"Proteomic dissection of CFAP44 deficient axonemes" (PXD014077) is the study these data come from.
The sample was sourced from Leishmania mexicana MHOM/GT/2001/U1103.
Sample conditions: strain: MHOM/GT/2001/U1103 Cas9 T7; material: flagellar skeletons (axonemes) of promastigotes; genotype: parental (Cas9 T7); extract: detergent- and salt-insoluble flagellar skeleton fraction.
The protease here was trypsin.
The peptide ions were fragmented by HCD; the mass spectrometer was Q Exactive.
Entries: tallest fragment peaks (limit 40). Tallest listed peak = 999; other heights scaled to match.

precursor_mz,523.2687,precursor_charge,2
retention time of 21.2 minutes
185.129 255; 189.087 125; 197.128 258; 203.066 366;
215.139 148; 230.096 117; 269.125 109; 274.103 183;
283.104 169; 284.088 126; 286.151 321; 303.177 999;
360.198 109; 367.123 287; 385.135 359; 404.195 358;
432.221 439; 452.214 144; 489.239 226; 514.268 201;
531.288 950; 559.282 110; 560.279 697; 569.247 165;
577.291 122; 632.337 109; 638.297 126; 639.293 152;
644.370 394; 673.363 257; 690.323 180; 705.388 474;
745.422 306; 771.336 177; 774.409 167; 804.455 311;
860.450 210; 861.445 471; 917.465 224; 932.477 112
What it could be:
- QGDTLVEQR - 99%
Mods: none; Calculated monoisotopic mass: 1044.5200 Da; Backbone bonds with an ion: 7 of 8; Precursor neutral mass: 1044.523 Da; Residues whose order the peaks leave open: Q8-R9
Peak assignments:
| m/z | ion |
|---|---|
| 197.128 | internal-TL-H2O |
| 215.139 | internal-TL |
| 274.103 | internal-GDT |
| 283.104 | b3-H2O |
| 284.088 | b3-NH3 |
| 286.151 | y2-NH3 |
| 303.177 | y2 |
| 385.135 | b4-NH3 |
| 432.221 | y3 |
| 514.268 | p-H2O++ |
| 531.288 | y4 |
| 644.370 | y5 |
| 745.422 | y6 |
| 860.450 | y7 |
| 917.465 | y8 |